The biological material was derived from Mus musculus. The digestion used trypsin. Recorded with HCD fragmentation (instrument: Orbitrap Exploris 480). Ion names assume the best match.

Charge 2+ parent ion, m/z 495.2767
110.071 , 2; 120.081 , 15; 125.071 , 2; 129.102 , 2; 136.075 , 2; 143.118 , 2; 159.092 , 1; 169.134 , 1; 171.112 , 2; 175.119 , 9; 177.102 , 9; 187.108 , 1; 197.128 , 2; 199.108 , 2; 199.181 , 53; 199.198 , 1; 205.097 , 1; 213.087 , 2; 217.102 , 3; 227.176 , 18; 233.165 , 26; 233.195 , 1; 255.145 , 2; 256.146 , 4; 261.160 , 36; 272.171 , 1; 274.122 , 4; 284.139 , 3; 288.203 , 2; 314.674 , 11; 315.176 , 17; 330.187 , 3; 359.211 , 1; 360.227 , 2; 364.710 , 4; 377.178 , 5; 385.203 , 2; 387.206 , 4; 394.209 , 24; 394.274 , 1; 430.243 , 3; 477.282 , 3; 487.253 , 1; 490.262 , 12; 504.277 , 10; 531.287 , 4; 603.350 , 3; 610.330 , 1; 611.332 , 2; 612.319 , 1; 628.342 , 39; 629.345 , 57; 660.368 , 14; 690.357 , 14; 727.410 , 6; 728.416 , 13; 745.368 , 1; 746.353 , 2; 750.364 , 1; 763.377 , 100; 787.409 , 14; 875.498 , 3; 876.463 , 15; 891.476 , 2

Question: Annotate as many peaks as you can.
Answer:
y1	175.119
a2	199.181
b2	227.176
int(LCG)	274.122
b3	330.187
a4	359.211
y3	377.178
b4	387.206
y4	490.262
y5	603.350
y6	660.368
y7-H2O	745.368
y7-NH3	746.353
y7	763.377
y8	876.463

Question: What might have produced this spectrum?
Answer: LLCGLLSDR
Confidence in the match: firm

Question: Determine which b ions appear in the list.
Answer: b2, b3 and b4.

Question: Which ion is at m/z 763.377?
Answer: The signal at m/z 763.377 corresponds to y7, namely the last 7 residues (CGLLSDR), charge 1+.

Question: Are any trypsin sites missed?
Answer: None were missed.

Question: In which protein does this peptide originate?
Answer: Macrophage migration inhibitory factor (Mif, P34884), residues 79 to 87.